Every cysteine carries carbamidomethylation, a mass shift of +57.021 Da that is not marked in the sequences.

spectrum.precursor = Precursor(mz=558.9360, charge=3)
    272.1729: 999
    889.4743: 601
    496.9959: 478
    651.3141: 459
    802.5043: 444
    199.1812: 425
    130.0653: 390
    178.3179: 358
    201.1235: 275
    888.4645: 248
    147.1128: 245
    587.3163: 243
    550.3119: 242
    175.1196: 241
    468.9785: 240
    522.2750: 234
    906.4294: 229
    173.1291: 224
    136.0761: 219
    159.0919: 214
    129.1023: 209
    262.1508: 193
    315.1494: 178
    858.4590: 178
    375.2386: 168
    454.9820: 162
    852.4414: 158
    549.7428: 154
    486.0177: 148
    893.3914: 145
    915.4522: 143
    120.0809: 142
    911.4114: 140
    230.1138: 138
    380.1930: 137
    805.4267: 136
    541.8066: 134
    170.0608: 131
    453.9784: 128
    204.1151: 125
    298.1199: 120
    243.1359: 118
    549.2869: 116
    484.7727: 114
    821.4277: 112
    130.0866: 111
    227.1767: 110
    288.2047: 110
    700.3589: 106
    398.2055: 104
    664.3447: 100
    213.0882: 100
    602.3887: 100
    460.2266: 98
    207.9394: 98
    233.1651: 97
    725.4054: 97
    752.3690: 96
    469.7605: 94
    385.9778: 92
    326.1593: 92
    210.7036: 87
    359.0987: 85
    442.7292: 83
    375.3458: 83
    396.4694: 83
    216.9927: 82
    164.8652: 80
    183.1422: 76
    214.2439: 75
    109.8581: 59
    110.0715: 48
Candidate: EIHLNGCSLEM(+15.99)LSR
Match confidence: confident
Molecular formula: C68H115N21O24S2
Monoisotopic mass: 1673.7865 Da
Mass error: -0.2 ppm
Intensity explained: 18%
Bonds covered: 9 of 13
Species: Homo sapiens
Neutral mass: 1673.786 Da
Peak annotations:
imm. H 110.0715
y(1) 175.1196
b(2) 243.1359
y(2) 262.1508
y(5)²⁺ 326.1593
y(3) 375.2386
b(3) 380.1930
y(4) 522.2750
y(5)-CH4SO 587.3163
y(5) 651.3141
b(6) 664.3447
b(8)-H2O 893.3914
b(8) 911.4114

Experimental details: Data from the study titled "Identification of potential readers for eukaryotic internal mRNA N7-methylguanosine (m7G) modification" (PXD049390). Sample species: Homo sapiens. Sample details: strain: HepG2; material: cell lysate; extract: biotinylated RNA probe streptavidin pull-down; fraction: gel band 03. Cleaved with trypsin. Note that the instrument was Orbitrap Fusion Lumos.